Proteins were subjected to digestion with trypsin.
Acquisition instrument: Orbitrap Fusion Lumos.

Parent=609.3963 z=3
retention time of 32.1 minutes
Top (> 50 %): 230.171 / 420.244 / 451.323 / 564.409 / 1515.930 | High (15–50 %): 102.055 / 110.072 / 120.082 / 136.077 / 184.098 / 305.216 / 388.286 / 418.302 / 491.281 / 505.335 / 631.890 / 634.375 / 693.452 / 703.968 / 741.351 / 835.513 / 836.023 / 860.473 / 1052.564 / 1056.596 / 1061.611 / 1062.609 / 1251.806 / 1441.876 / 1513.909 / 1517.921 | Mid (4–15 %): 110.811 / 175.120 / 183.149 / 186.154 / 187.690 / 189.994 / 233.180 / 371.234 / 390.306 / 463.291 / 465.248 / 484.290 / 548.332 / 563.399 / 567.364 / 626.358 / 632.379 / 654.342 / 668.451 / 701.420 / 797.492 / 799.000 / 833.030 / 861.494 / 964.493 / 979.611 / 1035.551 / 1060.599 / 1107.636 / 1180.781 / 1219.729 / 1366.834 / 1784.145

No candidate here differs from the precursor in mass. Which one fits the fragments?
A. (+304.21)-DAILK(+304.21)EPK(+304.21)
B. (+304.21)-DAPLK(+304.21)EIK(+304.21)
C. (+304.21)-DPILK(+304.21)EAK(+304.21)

Option B, (+304.21)-DAPLK(+304.21)EIK(+304.21).

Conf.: very likely, 90%
Fragment matches:
mz,ion
451.323,y1
564.409,y2
420.244,b1
305.216,whole tag
491.281,b2
693.452,y3
631.890,b6^2
102.055,immonium E
703.968,y7^2
701.420,b4
668.451,y6^2
463.291,a2
567.364,b5^2